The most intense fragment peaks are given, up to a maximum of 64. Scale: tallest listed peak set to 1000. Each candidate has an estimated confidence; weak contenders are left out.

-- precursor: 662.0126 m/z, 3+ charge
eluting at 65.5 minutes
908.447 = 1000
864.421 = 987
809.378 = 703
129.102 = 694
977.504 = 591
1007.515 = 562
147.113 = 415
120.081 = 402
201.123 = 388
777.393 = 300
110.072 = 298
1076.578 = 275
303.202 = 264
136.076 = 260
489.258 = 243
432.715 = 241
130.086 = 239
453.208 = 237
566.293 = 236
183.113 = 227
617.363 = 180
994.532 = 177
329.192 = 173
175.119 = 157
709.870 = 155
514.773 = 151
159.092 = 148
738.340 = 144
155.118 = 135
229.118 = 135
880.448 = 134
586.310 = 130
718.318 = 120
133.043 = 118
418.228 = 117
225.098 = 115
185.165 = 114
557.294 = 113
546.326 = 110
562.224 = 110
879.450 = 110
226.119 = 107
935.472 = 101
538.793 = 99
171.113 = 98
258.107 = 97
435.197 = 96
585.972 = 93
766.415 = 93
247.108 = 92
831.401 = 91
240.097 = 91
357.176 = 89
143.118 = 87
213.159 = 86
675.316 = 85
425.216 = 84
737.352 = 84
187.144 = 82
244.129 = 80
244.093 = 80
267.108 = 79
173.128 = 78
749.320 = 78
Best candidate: DLSHIGDAVVISC(cam)AKDGVK [almost certain, 99%]
Modified residues: carbamidomethylation on C13
Elemental formula: C84H142N24O29S
Mass error: +3.2 ppm
Matched intensity: 75%
Bonds covered: 14 of 18
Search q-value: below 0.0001
Protein: Proliferating cell nuclear antigen (PCNA, P12004)
Position in protein: 150-168
Neutral mass: 1983.016 Da
Order not fixed by the main ion series: D1-L2, S3-H4, G6-D7, G17-V18
Labelled peaks: imm H = 110.072, y1-H2O = 129.102, y1-NH3 = 130.086, imm C(cam) = 133.043, internal-IG-CO = 143.118, y1 = 147.113, internal-IG = 171.113, internal-VI-CO = 185.165, a2 = 201.123, internal-VI = 213.159, internal-SH = 225.098, b2 = 229.118, internal-GDA = 244.093, internal-KD = 244.129, y3 = 303.202, internal-IGDA = 357.176, y4 = 418.228, a4 = 425.216, y8²⁺ = 432.715, b4-H2O = 435.197, b4 = 453.208, y9²⁺ = 489.258, y10²⁺ = 538.793, y5 = 546.326, b5 = 566.293, y17³⁺ = 585.972, y17³⁺ 13C = 586.310, y6 = 617.363, y14²⁺ = 709.870, b7 = 738.340, y15²⁺ = 766.415, y7 = 777.393, b8 = 809.378, y8 = 864.421, a9 = 880.448, b9 = 908.447, y9 = 977.504, b10 = 1007.515, y10 = 1076.578

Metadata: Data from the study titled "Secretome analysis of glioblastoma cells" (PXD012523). The specimen is from Homo sapiens. Sample conditions: strain: LN308 glioblastoma cell line; material: conditioned medium (secretome); medium: serum-free DMEM; extract: ethanol-precipitated proteins, tryptic digest. Digest: trypsin. Note that the data were acquired on Q Exactive with HCD fragmentation.